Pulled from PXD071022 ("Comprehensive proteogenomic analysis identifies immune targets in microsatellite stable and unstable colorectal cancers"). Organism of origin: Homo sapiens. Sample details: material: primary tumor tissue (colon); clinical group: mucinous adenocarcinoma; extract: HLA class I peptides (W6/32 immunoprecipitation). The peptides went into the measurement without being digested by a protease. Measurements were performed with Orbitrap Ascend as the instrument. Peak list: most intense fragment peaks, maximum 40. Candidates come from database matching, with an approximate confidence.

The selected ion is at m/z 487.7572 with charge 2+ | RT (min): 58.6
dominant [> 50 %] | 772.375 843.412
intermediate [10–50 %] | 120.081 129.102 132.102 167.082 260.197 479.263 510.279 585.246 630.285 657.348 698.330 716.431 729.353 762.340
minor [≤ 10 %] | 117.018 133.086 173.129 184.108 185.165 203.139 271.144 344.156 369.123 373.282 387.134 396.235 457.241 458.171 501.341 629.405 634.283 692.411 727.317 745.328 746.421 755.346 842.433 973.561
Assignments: {"y1": 132.102, "y2": 203.139, "b4": 396.235, "b5": 510.279, "b6": 657.348, "b7": 772.375, "b8": 843.412, "b7-17": 755.346, "immonium F": 120.081}
Rank 1: RPAANFDAI (prob. 0.99)
Mods: none
Chemical formula: C43H67N13O13
Monoisotopic mass: 973.4981 Da
Matched intensity: 41%
Bond coverage: 5 of 8
Species: Homo sapiens
Precursor neutral mass: 973.500 Da